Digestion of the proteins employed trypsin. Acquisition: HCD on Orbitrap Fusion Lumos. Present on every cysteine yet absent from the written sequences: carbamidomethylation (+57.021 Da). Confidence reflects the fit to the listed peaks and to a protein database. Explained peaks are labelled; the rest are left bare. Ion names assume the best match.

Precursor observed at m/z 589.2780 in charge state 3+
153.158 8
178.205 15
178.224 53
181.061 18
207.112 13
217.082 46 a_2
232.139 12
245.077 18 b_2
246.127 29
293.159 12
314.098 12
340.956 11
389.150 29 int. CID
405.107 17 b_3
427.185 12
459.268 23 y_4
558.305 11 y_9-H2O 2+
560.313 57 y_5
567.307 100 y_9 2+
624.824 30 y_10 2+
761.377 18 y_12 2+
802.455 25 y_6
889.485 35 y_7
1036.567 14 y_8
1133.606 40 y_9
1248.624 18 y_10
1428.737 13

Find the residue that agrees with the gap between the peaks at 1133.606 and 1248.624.
A difference of 115.018 is observed; it matches aspartate (D), residue mass 115.027.

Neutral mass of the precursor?
1764.812 Da, calculated as (m/z − 1.00728) × 3.

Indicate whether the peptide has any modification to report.
Yes (a diglycine remnant of ubiquitin on K9).

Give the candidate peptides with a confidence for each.
DECIDPFSK[+114.0429]TGNLR
Est. probability: 99%
Close rivals: none found